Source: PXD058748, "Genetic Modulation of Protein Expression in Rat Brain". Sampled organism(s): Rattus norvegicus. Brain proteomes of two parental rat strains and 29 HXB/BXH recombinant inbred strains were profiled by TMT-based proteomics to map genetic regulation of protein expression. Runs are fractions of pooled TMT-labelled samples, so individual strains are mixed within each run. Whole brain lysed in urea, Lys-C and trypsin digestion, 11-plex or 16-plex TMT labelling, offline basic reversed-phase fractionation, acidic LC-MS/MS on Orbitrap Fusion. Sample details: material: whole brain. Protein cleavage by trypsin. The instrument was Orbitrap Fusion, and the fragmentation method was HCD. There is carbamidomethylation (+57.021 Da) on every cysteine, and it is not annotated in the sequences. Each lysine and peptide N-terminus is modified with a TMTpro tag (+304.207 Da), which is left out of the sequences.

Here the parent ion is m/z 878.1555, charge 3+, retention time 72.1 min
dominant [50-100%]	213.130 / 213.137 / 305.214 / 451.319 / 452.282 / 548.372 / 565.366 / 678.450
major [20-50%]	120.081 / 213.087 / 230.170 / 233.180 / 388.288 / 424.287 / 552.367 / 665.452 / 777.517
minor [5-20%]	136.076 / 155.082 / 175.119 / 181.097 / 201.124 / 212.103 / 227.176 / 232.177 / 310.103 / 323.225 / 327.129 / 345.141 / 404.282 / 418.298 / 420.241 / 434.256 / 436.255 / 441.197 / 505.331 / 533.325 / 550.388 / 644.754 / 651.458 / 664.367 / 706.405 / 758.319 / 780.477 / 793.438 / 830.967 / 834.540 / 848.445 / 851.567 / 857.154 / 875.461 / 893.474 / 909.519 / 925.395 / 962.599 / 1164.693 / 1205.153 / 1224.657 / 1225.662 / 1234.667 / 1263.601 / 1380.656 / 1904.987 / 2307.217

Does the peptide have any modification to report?
Yes. To be listed: oxidation on M8.

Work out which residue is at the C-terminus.
That is lysine (K).

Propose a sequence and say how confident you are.
  FLLVGQTM[+15.9949]PTSLDEDLTK (prob. 0.90)

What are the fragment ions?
{"451.319": "y1", "452.282": "b1", "678.450": "b3", "305.214": "intact tag", "565.366": "b2", "552.367": "y2", "777.517": "b4", "424.287": "a1", "665.452": "y3", "120.081": "immonium F", "962.599": "b6", "780.477": "y4", "834.540": "b5", "909.519": "y5", "1225.662": "y8+i", "1224.657": "y8", "201.124": "internal SL", "227.176": "internal LL"}

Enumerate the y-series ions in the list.
y1, y2, y3, y4, y5 and y8.

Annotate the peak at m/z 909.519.
The peak at m/z 909.519 is the ion y5, which here means the last 5 residues (EDLTK), charge 1+.

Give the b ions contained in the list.
b1, b2, b3, b4, b5 and b6.

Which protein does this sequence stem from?
ubiquitinyl hydrolase 1 (Usp24, A0A8I6A2B7), residues 1262 to 1279.